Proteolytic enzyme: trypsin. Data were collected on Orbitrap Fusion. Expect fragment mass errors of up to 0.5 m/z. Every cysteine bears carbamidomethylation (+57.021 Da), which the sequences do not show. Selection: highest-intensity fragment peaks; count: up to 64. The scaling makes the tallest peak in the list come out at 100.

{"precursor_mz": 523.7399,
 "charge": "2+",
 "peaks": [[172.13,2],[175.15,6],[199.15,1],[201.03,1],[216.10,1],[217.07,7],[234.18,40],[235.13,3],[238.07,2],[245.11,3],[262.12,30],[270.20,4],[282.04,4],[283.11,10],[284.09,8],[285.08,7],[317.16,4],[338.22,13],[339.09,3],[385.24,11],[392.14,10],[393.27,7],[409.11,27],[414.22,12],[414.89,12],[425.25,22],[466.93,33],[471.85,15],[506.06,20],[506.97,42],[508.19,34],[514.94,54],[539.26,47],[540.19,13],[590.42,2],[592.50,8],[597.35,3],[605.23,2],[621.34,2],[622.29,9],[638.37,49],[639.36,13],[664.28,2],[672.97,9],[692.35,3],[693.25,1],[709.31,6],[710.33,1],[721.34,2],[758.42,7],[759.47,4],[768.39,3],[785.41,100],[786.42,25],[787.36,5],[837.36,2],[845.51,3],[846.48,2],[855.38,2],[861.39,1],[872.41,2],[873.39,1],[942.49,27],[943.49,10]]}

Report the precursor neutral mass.
In daltons, 1045.465, from (m/z − 1.00728) × 2.

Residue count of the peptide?
A total of 8 residues.

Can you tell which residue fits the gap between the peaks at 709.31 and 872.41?
The difference is 163.10, which corresponds to tyrosine (Y), residue mass 163.06.

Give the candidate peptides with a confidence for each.
NFM(+15.99)VNSYR, probability 99%

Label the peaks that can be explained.
| m/z | ion |
|---|---|
| 785.41 | y(6) |
| 514.94 | p-H2O++ |
| 638.37 | y(5) |
| 539.26 | y(4) |
| 234.18 | a(2) |
| 466.93 | y(7)++ |
| 262.12 | b(2) |
| 409.11 | b(3) |
| 786.42 | y(6) iso1 |
| 425.25 | y(3) |
| 540.19 | y(4) iso1 |
| 338.22 | y(2) |
| 639.36 | y(5) iso1 |
| 392.14 | b(3)-NH3 |
| 622.29 | b(5) |
| 175.15 | y(1) |
| 709.31 | b(6) |
| 270.20 | y(4)++ |
| 692.35 | b(6)-NH3 |
| 245.11 | b(2)-NH3 |
| 768.39 | y(6)-NH3 |
| 872.41 | b(7) |
| 605.23 | b(5)-NH3 |
| 621.34 | y(5)-NH3 |
| 855.38 | b(7)-NH3 |
| 873.39 | b(7) iso1 |
| 710.33 | b(6) iso1 |
| 693.25 | b(6)-NH3 iso1 |